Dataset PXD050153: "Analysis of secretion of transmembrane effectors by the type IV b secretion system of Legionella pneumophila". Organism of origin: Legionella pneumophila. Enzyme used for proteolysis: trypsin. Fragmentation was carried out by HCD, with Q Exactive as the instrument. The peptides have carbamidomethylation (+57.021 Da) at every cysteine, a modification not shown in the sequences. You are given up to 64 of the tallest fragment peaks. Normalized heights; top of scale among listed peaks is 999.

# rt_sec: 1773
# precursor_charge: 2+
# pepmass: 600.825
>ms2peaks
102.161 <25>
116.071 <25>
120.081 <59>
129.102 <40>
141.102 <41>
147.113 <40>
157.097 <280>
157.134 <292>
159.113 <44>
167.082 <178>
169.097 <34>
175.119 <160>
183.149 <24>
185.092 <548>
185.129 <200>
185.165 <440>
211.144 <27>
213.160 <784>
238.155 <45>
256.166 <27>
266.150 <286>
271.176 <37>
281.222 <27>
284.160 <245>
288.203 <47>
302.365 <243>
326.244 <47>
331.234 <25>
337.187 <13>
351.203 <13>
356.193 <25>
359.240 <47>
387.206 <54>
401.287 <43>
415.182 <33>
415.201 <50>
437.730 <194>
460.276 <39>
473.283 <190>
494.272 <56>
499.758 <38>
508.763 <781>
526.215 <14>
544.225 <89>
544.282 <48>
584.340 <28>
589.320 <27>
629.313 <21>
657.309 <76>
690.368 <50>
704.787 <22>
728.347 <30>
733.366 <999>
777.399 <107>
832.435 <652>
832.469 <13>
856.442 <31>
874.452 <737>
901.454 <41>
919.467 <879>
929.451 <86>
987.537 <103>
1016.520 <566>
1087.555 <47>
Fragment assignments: 175.119 [y1] | 288.203 [y2] | 359.240 [y3] | 473.283 [y4] | 733.366 [y6] | 832.435 [y7] | 919.467 [y8] | 1016.520 [y9] | 508.763 [y9²⁺] | 1087.555 [y10] | 544.282 [y10²⁺] | 185.129 [b2] | 271.176 [y2-NH3] | 901.454 [y8-H2O] | 499.758 [y9-H2O²⁺] | 351.203 [b4-H2O] | 157.134 [a2] | 141.102 [int AP-CO] | 157.097 [int PS-CO] | 167.082 [int PS-H2O] | 169.097 [int AP] | 185.092 [int PS] | 266.150 [int PSV-H2O] | 284.160 [int PSV] | 415.201 [int PSVM]
Best hit: IAPSVMENALR (99%)
Monoisotopic mass: 1199.6332 Da
Matched intensity: 64%
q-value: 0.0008
Stretches of unproven order: M6-E7
Apparently also in the isolation window: LVIPSTEEIAK (2+, m/z 600.35): 147.113 [y1] | 213.160 [b2] | 326.244 [b3] | 331.234 [y3] | 460.276 [y4] | 589.320 [y5] | 690.368 [y6] | 777.399 [y7] | 874.452 [y8] | 987.537 [y9]